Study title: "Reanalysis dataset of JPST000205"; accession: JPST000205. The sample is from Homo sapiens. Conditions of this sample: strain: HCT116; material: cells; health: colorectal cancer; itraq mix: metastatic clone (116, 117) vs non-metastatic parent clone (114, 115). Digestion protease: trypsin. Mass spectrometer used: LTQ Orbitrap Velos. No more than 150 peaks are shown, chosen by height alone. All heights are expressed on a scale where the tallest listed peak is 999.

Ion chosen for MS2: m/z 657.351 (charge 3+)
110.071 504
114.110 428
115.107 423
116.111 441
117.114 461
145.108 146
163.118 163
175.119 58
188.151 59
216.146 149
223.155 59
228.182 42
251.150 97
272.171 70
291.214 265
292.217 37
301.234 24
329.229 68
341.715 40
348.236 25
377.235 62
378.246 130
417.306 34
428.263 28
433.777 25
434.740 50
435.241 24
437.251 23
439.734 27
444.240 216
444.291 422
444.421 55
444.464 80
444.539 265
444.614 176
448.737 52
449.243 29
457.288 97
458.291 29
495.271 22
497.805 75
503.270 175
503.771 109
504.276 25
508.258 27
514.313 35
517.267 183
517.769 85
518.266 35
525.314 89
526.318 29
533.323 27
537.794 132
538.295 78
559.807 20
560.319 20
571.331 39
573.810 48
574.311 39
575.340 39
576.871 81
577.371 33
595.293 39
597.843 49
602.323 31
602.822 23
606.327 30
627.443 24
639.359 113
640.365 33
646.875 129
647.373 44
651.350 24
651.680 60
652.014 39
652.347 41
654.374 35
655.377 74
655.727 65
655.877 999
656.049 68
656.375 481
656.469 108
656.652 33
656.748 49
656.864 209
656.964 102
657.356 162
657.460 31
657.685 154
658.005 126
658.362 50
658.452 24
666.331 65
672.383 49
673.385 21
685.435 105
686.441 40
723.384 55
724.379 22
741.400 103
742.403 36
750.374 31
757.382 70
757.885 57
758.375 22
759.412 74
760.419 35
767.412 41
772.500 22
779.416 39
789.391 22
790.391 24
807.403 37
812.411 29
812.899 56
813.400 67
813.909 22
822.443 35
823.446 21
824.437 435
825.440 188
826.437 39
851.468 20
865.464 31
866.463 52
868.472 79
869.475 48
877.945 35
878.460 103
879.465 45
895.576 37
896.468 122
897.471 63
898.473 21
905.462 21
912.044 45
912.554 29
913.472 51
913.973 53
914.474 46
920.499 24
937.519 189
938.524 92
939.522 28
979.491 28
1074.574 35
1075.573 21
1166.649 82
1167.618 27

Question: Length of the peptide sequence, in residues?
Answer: The peptide has 16 residues.

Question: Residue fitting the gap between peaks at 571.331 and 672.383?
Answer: Gap 101.052: threonine (T), residue mass 101.048.

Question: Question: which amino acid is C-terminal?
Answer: Residue: lysine (K).

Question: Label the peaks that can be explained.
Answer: y1 291.214, y2 378.246, y3 525.314, y4 639.359, y5 767.412, y6 824.437, y7 937.519, y8 1074.574, y8++ 537.794, y9++ 606.327, y13++ 757.382, y15++ 877.945, b1 216.146, b2 329.229, b3 457.288, b4 514.313, b5 571.331, b6 672.383, b7 759.412, b8 896.468, b8++ 448.737, b9++ 517.267, b10++ 573.810, b11++ 602.323, y6-NH3 807.403, y7-NH3 920.499, y14-H2O++ 812.411, y14-NH3++ 812.899, b6-H2O 654.374, b7-H2O 741.400, b8-H2O 878.460, b8-H2O++ 439.734, b9-H2O++ 508.258, a1 188.151, a2 301.234, a8 868.472, p-H2O+++ 651.350, p-NH3+++ 651.680, p+++ 657.356, internal HL-CO 223.155, internal HL 251.150, immonium H 110.071, cleaved tag 145.108, tag reporter 114.110, tag reporter 115.107, tag reporter 116.111, tag reporter 117.114, y1 13C 292.217, b8++ 13C 449.243, b3 13C 458.291, b9++ 13C 517.769, b9++ 13C2 518.266, y3 13C 526.318, y8++ 13C 538.295, b10++ 13C 574.311, b11++ 13C 602.822, y4 13C 640.365, p-NH3+++ 13C 652.014, p-NH3+++ 13C2 652.347, p+++ 13C 657.685, b6 13C 673.385, b7-H2O 13C 742.403, y13++ 13C 757.885, b7 13C 760.419, y14-NH3++ 13C 813.400, y14-NH3++ 13C2 813.909, y6 13C 825.440, y6 13C2 826.437, a8 13C 869.475, b8-H2O 13C 879.465, b8 13C 897.471, b8 13C2 898.473, y7 13C 938.524, y7 13C2 939.522, y8 13C 1075.573

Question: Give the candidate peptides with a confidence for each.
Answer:
1. (itraq4)-AIQGGTSHHLGQNFSK(itraq4) (prob. 99%)

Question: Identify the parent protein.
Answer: Bifunctional glutamate/proline--tRNA ligase (EPRS1, P07814), residues 1235 to 1250.

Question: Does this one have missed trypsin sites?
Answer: None were missed.

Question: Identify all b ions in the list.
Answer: b1, b2, b3, b4, b5, b6, b7, b8, b9, b10 and b11.